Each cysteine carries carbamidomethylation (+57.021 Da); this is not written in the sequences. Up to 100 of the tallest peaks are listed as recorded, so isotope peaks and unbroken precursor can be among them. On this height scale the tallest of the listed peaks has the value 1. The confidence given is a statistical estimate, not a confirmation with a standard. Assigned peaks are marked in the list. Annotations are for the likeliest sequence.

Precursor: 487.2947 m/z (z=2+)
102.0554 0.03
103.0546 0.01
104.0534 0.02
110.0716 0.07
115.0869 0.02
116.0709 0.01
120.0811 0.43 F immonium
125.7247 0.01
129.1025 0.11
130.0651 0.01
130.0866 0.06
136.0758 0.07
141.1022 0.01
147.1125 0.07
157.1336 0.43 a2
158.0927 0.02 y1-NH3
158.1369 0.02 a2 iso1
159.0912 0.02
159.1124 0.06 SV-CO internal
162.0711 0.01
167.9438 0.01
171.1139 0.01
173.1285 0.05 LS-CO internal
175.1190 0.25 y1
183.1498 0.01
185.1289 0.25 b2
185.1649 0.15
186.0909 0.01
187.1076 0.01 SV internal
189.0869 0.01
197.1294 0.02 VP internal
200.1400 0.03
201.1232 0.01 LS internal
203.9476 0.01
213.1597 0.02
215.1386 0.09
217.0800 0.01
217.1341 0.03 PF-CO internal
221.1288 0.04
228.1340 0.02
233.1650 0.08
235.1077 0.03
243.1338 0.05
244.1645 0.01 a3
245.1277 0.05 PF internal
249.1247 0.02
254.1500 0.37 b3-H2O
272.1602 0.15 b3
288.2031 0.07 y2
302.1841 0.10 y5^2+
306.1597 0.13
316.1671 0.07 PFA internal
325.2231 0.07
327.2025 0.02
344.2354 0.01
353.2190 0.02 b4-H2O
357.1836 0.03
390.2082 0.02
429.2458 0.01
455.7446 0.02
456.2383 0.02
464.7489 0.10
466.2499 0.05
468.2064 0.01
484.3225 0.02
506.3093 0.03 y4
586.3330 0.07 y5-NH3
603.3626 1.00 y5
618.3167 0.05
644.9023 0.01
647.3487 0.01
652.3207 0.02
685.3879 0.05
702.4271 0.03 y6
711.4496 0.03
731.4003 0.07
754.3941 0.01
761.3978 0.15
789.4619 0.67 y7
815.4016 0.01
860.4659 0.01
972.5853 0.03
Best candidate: ALSVPFALR [99%]
Modified residues: none
Precursor error: -0.8 ppm
Matched intensity: 67%
Bonds covered: 6 of 8
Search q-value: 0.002
Protein match: RNA-binding protein (Tb09.211.3370, Q38DG9)
Protein positions: 18-26
Observed mass: 972.575 Da

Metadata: Material from Trypanosoma brucei was analysed. Sample conditions: material: cells; time: bloodstream form. Enzyme: trypsin. Data were collected on Q Exactive. Note that fragments of known charge are reported as if singly charged.